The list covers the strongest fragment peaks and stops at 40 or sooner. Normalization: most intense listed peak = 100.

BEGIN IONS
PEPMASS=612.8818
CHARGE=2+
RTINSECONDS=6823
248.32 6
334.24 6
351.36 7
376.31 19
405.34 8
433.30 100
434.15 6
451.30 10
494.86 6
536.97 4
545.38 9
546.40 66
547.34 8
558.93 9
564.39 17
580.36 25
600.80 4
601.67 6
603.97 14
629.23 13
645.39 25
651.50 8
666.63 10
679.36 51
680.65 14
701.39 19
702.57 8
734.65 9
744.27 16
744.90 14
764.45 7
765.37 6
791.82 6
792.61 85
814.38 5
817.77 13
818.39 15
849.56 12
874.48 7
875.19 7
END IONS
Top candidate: LGYVFVIGK(tmt)
Posterior probability: 99%
Alternatives: none found
Mods: a TMT 6/10/11-plex tag on K9
Chemical formula: C58[13C]4H98N11[15N]O13
Calculated mass: 1223.7481 Da
Error: +0.8 ppm
Intensity explained: 64%
Bonds covered: 5 of 8
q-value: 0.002
Protein: 40S ribosomal protein S4 (PAPYR_1724, A0ABQ8UVP0)
Residues: 222-230
Taxon: Paratrimastix pyriformis
Explained peaks: b3 = 334.24, y1 = 376.31, a4 = 405.34, y2 or b4 = 433.30, y3 = 546.40, y3 iso1 = 547.34, b5 = 580.36, prec-H2O++ = 603.97, y4 = 645.39, a6 = 651.50, b6 = 679.36, a7 = 764.45, y5 = 792.61, b8 = 849.56

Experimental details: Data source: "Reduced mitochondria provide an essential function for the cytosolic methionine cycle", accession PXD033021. The origin of the sample is Paratrimastix pyriformis. Experimental condition: material: cells; tmt channels: differential centrifugation subcellular fractions (LOPIT). Proteins were cut into peptides with trypsin. Instrument: Orbitrap Fusion (fragmentation by CID). Low-resolution MS/MS; allow 0.5 m/z on fragment masses.